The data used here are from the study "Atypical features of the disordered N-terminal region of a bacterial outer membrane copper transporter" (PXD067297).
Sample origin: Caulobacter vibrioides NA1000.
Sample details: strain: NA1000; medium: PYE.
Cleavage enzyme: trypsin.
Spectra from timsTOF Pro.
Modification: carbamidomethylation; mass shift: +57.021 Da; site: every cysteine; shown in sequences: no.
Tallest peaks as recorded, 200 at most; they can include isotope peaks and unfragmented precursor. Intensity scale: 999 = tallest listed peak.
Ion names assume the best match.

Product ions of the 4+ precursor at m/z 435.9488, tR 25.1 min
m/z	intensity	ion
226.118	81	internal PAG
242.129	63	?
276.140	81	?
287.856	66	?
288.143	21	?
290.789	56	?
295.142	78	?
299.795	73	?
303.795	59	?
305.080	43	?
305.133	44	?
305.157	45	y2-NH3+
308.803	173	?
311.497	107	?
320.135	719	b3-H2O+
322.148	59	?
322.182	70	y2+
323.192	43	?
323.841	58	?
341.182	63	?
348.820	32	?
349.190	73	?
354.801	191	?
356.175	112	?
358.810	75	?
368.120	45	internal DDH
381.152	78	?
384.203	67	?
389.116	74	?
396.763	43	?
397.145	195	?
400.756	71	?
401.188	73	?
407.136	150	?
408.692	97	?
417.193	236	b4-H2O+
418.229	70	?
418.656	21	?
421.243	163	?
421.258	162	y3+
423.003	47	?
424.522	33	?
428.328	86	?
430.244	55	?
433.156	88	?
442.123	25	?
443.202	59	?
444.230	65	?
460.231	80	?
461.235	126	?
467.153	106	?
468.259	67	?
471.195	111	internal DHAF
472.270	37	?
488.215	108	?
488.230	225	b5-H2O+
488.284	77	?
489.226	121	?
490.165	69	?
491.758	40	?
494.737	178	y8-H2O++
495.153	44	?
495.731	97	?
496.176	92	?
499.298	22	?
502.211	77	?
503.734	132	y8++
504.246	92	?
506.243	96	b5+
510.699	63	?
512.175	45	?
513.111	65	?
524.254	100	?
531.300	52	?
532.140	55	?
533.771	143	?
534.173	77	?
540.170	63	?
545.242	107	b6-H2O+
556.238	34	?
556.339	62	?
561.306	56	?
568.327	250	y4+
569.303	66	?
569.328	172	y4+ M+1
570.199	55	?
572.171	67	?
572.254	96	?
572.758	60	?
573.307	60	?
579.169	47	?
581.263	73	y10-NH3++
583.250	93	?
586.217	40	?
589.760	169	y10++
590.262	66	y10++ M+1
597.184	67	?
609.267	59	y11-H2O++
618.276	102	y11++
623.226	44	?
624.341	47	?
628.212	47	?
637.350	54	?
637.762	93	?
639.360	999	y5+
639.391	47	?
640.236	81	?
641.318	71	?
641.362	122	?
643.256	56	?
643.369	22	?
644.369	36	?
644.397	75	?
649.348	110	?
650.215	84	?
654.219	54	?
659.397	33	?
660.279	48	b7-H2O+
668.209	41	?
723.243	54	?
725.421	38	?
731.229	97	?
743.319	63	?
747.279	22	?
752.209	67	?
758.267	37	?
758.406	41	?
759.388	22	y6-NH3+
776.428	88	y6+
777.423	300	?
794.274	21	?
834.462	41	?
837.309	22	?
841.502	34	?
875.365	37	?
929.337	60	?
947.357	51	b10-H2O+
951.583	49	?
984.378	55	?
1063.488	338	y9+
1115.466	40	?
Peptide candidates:
1) EAHPAGDGDDHAFVFR: 99%
Modifications: none; Elemental formula: C76H105N23O25; Theoretical neutral mass: 1739.7652 Da; Bond coverage: 9 of 15; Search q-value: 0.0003; Source protein: Dihydrofolate reductase (CCNA_02210, A0A0H3C9U0); Location: 151-166; Protein's organism: Caulobacter vibrioides